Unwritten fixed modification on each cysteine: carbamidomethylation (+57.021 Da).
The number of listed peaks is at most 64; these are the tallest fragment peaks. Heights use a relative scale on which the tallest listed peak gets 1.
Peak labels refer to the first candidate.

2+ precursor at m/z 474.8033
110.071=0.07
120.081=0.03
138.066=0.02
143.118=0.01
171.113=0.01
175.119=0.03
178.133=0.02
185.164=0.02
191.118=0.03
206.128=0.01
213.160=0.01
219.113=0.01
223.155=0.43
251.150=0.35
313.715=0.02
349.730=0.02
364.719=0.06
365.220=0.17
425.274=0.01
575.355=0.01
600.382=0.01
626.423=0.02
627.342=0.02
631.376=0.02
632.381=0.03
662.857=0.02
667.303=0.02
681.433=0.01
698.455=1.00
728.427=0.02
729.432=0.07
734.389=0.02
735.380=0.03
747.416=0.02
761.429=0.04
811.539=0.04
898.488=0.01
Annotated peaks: imm. H = 110.071 | y1 = 175.119 | int. LV-CO = 185.164 | int. LV = 213.160 | a2 = 223.155 | b2 = 251.150 | y6++ = 349.730 | int. IPIT = 425.274 | y6-NH3 = 681.433 | y6 = 698.455 | y7 = 811.539
Likeliest peptide: HIPITLVR, probability 0.90
Modified residues: none
Chemical formula: C44H77N13O10
Error: +0.4 ppm
Bonds covered: 3 of 7
Protein: DUF4232 domain-containing protein (FEAC_30090, A0A0D8FQ44)
Taxon: Ferrimicrobium acidiphilum
Stretches of unproven order: P3-V7

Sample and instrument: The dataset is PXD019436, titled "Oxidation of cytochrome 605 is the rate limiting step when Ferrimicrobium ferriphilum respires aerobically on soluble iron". Source species: Ferrimicrobium acidiphilum DSM 19497. Sample conditions: strain: DSM 19497; material: cells. The proteins had been digested by trypsin. Setup: Orbitrap Fusion, HCD.